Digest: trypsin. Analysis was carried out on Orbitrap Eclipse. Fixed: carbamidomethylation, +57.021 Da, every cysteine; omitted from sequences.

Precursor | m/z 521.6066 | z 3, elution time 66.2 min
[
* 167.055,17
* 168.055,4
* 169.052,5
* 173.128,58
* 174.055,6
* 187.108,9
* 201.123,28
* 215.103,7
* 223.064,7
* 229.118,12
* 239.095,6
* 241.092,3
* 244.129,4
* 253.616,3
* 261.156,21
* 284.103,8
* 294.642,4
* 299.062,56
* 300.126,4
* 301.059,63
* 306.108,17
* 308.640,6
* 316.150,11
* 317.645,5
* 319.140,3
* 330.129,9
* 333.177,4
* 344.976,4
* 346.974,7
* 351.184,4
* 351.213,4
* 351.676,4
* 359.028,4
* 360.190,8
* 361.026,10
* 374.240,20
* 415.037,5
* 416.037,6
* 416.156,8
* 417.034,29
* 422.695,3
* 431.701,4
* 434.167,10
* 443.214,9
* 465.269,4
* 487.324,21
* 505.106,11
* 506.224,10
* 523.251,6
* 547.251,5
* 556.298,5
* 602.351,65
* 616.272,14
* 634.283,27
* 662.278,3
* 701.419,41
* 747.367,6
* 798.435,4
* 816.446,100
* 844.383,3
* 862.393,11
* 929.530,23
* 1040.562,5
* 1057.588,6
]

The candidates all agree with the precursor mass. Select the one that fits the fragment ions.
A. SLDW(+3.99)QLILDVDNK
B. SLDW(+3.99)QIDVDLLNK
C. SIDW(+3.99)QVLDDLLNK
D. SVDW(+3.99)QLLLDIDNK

It is B, SLDW(+3.99)QIDVDLLNK.

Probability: 0.90
Ion assignments:
a2: 173.128
internal DV-CO: 187.108
b2: 201.123
internal DV: 215.103
internal LD: 229.118
y2-NH3: 244.129
y2: 261.156
internal DW(+3.99): 306.108
b3: 316.150
internal W(+3.99)Q: 319.140
internal DVD: 330.129
y6^2: 351.213
y3: 374.240
internal DW(+3.99)Q: 434.167
internal IDVD: 443.214
y8^2: 465.269
y4: 487.324
b4: 506.224
internal LDW(+3.99)Q: 547.251
y5: 602.351
b5-H2O: 616.272
b5: 634.283
y6: 701.419
b6: 747.367
y7-H2O: 798.435
y7: 816.446
b7-H2O: 844.383
b7: 862.393
y8: 929.530
y9-NH3: 1040.562
y9: 1057.588